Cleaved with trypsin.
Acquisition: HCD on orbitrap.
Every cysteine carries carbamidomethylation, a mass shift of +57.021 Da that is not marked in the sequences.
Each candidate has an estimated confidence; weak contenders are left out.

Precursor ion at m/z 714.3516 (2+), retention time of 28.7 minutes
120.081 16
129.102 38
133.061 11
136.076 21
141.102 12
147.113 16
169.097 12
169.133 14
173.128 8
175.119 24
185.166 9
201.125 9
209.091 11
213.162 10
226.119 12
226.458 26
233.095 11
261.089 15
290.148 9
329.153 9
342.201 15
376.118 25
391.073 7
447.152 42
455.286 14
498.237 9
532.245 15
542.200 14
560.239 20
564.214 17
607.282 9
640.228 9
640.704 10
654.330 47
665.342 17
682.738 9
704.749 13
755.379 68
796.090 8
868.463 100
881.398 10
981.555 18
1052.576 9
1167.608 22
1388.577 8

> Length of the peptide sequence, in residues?
13 residues long.

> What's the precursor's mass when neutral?
By the relation M = (m/z − 1.00728) × 2, M is 1426.689 Da.

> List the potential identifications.
MEDAILTGVAHDR
Match confidence: very strong

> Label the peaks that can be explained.
y1 = 175.119 | y2 = 290.148 | y4 = 498.237 | y6 = 654.330 | y7 = 755.379 | y8 = 868.463 | y9 = 981.555 | y10 = 1052.576 | y11 = 1167.608 | b2 = 261.089 | b3 = 376.118 | b4 = 447.152 | b5 = 560.239 | a2 = 233.095 | a5 = 532.245

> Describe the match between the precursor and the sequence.
From the calculated m/z, 714.3510, an error of +0.8 ppm follows.

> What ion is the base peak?
The ion y8 accounts for m/z 868.463: the last 8 residues (LTGVAHDR), charge 1+.

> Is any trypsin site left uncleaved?
It has none.

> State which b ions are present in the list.
b2, b3, b4 and b5.